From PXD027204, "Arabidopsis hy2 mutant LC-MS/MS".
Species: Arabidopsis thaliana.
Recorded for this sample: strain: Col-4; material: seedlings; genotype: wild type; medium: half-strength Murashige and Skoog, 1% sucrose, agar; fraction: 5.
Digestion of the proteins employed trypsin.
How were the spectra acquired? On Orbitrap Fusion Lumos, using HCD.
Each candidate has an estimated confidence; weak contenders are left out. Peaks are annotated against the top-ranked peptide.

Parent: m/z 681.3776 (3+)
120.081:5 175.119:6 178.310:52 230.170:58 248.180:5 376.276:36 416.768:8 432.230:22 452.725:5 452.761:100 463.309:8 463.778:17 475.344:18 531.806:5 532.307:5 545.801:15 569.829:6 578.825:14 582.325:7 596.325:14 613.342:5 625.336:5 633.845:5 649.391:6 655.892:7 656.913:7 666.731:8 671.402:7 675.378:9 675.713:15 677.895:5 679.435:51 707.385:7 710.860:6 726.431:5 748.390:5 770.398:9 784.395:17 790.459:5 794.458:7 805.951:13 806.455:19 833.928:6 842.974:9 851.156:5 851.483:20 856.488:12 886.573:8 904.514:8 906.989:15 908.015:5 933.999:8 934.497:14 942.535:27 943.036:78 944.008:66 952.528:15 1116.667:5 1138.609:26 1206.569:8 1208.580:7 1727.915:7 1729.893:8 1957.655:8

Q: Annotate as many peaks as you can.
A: 376.276 [y1]; 475.344 [y2]; 679.435 [y4]; 794.458 [y5]; 851.483 [y6]; 952.528 [y7]; 1138.609 [y8]; 805.951 [y10²⁺]; 432.230 [b2]; 904.514 [b4]; 452.761 [b4²⁺]; 545.801 [b5²⁺]; 596.325 [b6²⁺]; 710.860 [b9²⁺]; 784.395 [b10²⁺]; 833.928 [b11²⁺]; 675.378 [parent-H2O³⁺]; 120.081 [immonium F]; 230.170 [cleaved tag]; 675.713 [parent-H2O³⁺ M+1]; 806.455 [y10²⁺ M+1]

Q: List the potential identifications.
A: [+229.1629]-SDK[+229.1629]DWTGDGFVK[+229.1629]
Estimated confidence: confident

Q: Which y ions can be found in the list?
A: y1, y2, y4, y5, y6, y7, y8 and y10.

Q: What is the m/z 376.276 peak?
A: At m/z 376.276 the ion is y1, which denotes the last residue (K), charge 1+.

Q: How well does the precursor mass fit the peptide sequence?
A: Expected m/z 681.3769; deviation +1.0 ppm.